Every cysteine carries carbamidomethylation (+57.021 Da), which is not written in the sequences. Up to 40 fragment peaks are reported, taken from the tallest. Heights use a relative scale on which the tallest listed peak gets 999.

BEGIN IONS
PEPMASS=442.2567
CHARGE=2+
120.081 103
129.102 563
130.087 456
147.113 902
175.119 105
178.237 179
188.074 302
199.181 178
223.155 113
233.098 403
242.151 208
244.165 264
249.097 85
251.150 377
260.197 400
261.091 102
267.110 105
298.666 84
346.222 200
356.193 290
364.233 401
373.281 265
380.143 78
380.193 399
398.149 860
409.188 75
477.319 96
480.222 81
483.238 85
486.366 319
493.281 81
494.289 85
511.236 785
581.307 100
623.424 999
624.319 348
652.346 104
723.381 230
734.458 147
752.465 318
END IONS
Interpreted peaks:
y1: 147.113
y2: 260.197
y3: 373.281
y4: 486.366
y5: 623.424
y6: 752.465
b2: 261.091
b3: 398.149
b4: 511.236
b5: 624.319
y1-H2O: 129.102
y1-NH3: 130.087
y6-H2O: 734.458
b3-H2O: 380.143
a2: 233.098
a4: 483.238
int. HL-CO: 223.155
int. EH-H2O: 249.097
int. HL: 251.150
int. EH: 267.110
int. HLI: 364.233
int. EHL: 380.193
int. HLIL: 477.319
int. EHLI: 493.281
Leading candidate: MEHLILK [high]
Chemical formula: C40H70N10O10S
Precursor mass error: -1.0 ppm
Backbone bonds with an ion: 6 of 6

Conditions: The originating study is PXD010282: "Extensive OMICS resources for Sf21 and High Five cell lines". Species listed for the study: Spodoptera frugiperda and Trichoplusia ni. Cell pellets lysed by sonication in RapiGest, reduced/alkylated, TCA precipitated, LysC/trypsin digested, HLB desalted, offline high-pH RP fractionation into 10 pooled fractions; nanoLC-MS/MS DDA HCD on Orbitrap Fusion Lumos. The sample: strain: High Five; material: cells; extract: tryptic peptides, high pH reversed-phase prefractionated; method: MaxQuant Andromeda peak list, HCD FTMS. Protein cleavage by trypsin. These are deconvoluted peaks, so an ion of higher charge, the precursor included, can appear at its 1+ m/z.